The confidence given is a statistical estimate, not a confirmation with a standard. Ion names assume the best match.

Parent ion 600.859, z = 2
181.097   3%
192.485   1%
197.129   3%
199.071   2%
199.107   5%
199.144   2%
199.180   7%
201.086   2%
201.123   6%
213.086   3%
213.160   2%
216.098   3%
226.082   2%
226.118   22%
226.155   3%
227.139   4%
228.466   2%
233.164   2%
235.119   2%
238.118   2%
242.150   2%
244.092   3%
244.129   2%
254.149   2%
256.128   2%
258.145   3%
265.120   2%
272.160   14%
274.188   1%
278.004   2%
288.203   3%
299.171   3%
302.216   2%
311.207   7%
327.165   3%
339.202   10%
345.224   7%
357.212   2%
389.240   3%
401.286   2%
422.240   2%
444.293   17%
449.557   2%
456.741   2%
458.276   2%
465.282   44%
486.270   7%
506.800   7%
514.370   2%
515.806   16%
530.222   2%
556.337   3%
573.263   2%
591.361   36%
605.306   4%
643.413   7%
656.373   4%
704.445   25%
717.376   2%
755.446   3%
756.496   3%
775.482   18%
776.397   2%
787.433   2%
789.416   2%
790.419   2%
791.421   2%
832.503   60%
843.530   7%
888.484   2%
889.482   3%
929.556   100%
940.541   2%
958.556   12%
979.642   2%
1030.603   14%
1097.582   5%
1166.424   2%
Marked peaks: y2 at 274.19, y3 at 345.22, y4 at 444.29, y5 at 591.36, y6 at 704.45, y7 at 775.48, y8 at 832.50, y9 at 929.56, y9^2 at 465.28, y10 at 1030.60, y10^2 at 515.81, b3 at 272.16, y10-H2O^2 at 506.80, y11-H2O^2 at 556.34, b3-H2O at 254.15, TP-H2O internal at 181.10, TP internal at 199.11, VT internal at 201.12, PGA internal at 226.12, TPG-H2O internal at 238.12, GAL internal at 242.15, TPG internal at 256.13, TPGA internal at 327.17, PGAL internal at 339.20, PGALF internal at 486.27
Best hit: AVTPGALFVAVR - high
PTMs: none
Formula: C56H93N15O14
Monoisotopic mass: 1199.7026 Da
Matched intensity: 73%
Bond coverage: 9 of 11
Organism: Chlorobaculum tepidum
Residues whose order the peaks leave open: A1-V2, V11-R12

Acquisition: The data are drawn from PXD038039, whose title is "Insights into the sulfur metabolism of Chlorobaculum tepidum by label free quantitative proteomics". The material is from Chlorobaculum tepidum TLS. Label-free proteomics of the green sulfur bacterium Chlorobaculum tepidum at different metabolic states: sulfur production (10 h), start (20 h) and end (40 h) of sulfur consumption after incubation. Whole cell lysates and purified extracellular sulfur globules were analysed. Sample details: material: whole cell lysate; time: 40 hours post incubation. Protease for the digest: trypsin. Ion dissociation was performed by HCD.